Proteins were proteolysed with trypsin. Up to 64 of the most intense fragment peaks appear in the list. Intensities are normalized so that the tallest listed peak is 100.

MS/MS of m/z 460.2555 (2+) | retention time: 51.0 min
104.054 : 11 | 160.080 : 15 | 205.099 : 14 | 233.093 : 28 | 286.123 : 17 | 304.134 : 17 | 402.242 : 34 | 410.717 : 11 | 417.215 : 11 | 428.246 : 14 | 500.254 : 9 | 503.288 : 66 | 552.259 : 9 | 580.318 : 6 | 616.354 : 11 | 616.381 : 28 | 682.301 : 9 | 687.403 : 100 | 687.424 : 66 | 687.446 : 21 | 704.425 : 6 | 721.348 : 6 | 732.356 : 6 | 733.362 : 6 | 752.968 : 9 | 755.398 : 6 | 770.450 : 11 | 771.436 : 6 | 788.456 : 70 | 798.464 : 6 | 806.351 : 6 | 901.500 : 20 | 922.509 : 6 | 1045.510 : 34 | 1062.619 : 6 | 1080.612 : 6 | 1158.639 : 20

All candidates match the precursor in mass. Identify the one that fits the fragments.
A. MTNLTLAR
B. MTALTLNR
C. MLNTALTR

The answer is MTALTLNR, option B. b and y ion matches: 3 for A, 8 for B and 1 for C.

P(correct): 99%
Assigned peaks: 402.24 -> y3 +LNR, 503.29 -> y4 +T, 616.38 -> y5 +L, 687.42 -> y6 +A, 788.46 -> y7 +T, 233.09 -> b2 +MT, 304.13 -> b3 +A, 417.22 -> b4 +L, 770.45 -> y7-H2O, 771.44 -> y7-NH3, 286.12 -> b3-H2O, 500.25 -> b5-H2O, 205.10 -> a2, 104.05 -> Imm-M